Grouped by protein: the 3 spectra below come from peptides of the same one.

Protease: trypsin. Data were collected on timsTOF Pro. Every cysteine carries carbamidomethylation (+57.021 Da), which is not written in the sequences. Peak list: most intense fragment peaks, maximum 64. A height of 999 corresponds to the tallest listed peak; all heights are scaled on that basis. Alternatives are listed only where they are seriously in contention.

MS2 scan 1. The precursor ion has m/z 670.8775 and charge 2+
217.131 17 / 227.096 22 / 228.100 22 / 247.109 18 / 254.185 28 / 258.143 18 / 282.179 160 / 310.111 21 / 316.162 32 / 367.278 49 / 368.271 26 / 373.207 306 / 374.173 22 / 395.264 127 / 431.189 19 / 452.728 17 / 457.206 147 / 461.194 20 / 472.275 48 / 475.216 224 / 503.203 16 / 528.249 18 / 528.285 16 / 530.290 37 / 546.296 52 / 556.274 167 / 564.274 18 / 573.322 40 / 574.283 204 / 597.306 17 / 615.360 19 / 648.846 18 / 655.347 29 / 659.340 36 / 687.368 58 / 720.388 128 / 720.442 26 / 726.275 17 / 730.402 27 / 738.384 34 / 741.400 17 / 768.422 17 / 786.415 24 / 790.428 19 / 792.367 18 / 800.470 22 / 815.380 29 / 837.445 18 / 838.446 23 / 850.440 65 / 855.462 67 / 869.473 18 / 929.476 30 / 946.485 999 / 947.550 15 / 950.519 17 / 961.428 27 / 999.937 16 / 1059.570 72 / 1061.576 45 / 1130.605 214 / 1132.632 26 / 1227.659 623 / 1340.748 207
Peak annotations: 373.207 y3 | 472.275 y4 | 573.322 y5 | 720.388 y6 | 946.485 y8 | 1059.570 y9 | 530.290 y9^2 | 1130.605 y10 | 1227.659 y11 | 282.179 b3 | 395.264 b4 | 768.422 b7 | 869.473 b8 | 258.143 y2-H2O | 254.185 a3 | 1340.748 p | 475.216 internal PEFT | 574.283 internal PEFTV | 655.347 internal PALPEF
Proposed sequence: IPALPEFTVPEK (prob. 0.99)

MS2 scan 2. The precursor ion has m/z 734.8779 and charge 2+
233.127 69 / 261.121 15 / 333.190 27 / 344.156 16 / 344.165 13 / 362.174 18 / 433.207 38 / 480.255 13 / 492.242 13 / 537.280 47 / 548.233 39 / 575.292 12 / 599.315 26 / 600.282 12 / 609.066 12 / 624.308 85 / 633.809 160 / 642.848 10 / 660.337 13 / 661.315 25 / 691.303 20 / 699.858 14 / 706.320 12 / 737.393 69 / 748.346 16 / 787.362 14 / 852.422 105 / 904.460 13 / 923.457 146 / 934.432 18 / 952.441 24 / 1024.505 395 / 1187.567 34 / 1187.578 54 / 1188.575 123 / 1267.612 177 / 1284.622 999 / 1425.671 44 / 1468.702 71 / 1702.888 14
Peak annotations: 333.190 y2 | 480.255 y3 | 537.280 y4 | 624.308 y5 | 737.393 y6 | 852.422 y7 | 923.457 y8 | 1024.505 y9 | 1187.578 y10 | 1284.622 y11 | 633.809 y11-H2O^2 | 599.315 b6-H2O | 233.127 internal PY-CO | 261.121 internal PY | 433.207 internal PYTA | 548.233 internal PYTAD | 661.315 internal PYTADL
Proposed sequence: ALPYTADLSGFWK (prob. 0.99)

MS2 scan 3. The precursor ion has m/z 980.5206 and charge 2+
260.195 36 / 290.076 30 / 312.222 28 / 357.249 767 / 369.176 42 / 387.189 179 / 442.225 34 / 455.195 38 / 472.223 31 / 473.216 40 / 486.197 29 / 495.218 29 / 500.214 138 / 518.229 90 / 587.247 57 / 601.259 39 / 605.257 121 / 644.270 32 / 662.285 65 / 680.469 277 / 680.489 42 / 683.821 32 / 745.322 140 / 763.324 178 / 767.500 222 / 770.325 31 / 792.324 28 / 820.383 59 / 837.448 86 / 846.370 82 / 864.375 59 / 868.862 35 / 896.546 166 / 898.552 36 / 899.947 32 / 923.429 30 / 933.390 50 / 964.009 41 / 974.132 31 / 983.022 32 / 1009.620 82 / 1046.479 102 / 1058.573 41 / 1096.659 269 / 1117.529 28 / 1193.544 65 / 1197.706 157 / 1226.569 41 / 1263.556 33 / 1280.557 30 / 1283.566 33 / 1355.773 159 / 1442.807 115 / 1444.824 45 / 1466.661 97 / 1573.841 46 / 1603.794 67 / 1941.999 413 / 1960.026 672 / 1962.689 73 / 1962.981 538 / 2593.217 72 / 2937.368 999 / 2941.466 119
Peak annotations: 260.195 y2 | 357.249 y3 | 680.469 y6 | 767.500 y7 | 896.546 y8 | 1009.620 y9 | 1096.659 y10 | 1197.706 y11 | 1355.773 y13 | 1442.807 y14 | 1573.841 y15 | 387.189 b4 | 518.229 b5 | 605.257 b6 | 662.285 b7 | 763.324 b8 | 864.375 b9 | 1193.544 b12 | 1280.557 b13 | 1603.794 b16 | 369.176 b4-H2O | 500.214 b5-H2O | 587.247 b6-H2O | 644.270 b7-H2O | 745.322 b8-H2O | 846.370 b9-H2O | 933.390 b10-H2O | 1046.479 b11-H2O | 1960.026 p
Proposed sequence: DGLTMSGTTSLESPLIPLK (prob. 0.99)

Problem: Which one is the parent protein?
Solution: Apolipoprotein B-100-like (LOC109112641, A0A9Q9XJ94, Cyprinus carpio).